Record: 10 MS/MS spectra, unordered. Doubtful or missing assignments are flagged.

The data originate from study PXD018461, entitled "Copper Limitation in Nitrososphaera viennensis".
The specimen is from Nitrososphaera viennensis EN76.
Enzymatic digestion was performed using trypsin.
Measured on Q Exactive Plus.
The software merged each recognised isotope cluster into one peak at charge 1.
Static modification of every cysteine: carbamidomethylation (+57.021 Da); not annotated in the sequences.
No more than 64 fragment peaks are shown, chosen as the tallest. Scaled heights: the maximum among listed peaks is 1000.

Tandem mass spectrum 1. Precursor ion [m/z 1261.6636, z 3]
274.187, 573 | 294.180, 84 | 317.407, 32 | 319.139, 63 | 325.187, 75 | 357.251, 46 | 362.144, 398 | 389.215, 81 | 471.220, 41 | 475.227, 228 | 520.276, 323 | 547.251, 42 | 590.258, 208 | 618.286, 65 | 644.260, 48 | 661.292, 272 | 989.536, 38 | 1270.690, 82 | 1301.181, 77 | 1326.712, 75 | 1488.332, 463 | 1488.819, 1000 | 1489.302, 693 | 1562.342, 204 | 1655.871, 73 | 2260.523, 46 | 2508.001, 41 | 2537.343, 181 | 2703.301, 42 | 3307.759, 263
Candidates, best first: no reliable match
Precursor neutral mass: 3781.969 Da

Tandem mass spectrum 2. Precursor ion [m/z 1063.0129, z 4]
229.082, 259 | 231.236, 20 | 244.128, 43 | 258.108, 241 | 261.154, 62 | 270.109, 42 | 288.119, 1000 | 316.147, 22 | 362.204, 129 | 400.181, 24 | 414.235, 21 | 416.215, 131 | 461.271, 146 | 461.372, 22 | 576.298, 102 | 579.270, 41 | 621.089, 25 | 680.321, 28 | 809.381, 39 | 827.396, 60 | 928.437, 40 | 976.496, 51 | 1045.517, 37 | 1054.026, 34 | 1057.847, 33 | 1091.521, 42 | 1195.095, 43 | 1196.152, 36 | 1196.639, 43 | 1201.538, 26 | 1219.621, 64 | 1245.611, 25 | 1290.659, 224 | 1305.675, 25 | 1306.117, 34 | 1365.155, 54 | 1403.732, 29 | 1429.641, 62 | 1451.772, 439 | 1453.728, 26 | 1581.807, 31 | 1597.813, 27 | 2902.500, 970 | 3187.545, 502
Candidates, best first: no confident match
Precursor neutral mass: 4248.022 Da

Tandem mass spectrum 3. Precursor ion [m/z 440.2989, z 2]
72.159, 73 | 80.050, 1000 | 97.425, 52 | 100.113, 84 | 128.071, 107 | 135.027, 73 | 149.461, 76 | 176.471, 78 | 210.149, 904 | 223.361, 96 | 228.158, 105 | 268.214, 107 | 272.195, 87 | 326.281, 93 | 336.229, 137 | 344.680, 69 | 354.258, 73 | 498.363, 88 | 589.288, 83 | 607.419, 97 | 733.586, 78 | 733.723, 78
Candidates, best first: not identified
Precursor neutral mass: 878.583 Da

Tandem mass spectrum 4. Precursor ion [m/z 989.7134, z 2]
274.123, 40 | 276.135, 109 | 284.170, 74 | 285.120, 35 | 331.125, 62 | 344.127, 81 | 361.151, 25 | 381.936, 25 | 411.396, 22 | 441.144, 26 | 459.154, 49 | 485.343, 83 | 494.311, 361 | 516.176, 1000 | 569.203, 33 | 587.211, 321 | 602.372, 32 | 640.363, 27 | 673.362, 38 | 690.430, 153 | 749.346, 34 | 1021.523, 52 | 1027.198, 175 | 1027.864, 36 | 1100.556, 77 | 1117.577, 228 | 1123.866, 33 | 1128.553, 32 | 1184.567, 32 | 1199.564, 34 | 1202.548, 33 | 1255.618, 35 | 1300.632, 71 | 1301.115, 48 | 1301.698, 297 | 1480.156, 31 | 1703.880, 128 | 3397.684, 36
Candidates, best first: no confident match
Precursor neutral mass: 1977.412 Da

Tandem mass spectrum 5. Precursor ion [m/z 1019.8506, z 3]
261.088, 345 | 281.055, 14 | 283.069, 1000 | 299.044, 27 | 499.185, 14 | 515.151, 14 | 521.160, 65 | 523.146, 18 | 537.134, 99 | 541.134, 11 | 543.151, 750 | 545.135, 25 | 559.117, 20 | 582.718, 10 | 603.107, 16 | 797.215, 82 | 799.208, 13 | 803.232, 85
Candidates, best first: unknown
Precursor neutral mass: 3056.530 Da

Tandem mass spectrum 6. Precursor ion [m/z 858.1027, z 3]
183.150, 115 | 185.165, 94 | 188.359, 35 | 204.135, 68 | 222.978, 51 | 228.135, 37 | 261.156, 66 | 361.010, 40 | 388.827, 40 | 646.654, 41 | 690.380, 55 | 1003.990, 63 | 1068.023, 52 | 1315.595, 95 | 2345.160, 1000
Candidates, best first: no peptide assigned
Precursor neutral mass: 2571.286 Da

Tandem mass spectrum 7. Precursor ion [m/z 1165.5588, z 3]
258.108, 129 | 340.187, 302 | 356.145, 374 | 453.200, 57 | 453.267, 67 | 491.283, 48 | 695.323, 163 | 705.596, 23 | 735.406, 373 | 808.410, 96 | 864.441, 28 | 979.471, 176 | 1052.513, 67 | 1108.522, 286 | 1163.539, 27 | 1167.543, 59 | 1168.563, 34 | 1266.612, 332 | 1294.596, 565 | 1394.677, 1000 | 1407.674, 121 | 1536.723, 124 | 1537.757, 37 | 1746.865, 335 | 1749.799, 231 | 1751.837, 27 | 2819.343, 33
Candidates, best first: unassigned
Precursor neutral mass: 3493.655 Da

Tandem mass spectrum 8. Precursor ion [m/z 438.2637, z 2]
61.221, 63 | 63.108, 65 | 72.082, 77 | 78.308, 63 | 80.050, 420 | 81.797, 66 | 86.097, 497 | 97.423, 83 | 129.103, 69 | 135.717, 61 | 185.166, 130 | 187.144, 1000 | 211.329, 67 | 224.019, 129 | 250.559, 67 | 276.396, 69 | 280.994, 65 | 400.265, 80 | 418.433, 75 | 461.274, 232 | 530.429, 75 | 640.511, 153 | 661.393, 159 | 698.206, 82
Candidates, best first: {"TITVIGSGK": "60%"}
Precursor neutral mass: 874.513 Da
Peak labels:
72.082: V immonium
86.097: L/I immonium
129.103: y1-H2O
187.144: a2
461.274: y5
661.393: y7

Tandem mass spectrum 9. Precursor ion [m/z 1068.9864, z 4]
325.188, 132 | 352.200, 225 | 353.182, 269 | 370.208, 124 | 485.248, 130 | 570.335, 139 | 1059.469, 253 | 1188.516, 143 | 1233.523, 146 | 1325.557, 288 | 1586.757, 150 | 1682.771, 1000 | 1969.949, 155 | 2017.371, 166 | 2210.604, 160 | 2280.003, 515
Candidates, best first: {"QAAVMFPTQKGETDMNMIFFSTDPLFHEWCLDYFR": "60%"}
Precursor neutral mass: 4271.916 Da
Peak labels:
352.200: b4-H2O
353.182: b4-NH3
370.208: b4
485.248: y3
1059.469: y7
1188.516: y8
1325.557: y9
1682.771: y12
2280.003: y17

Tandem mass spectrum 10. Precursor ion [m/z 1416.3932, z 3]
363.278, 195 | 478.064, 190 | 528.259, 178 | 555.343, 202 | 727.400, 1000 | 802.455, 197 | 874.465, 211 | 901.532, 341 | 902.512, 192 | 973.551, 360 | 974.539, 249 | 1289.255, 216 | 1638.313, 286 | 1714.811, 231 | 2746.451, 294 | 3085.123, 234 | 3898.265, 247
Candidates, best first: {"KALELGDFVTYNLATTVLADEVKDEQHTEDVLNSLEVK": "60%"}
Precursor neutral mass: 4246.158 Da
Peak labels:
555.343: b5
727.400: b7
802.455: y7
874.465: b8
901.532: y8
973.551: b9
1714.811: b31-NH3++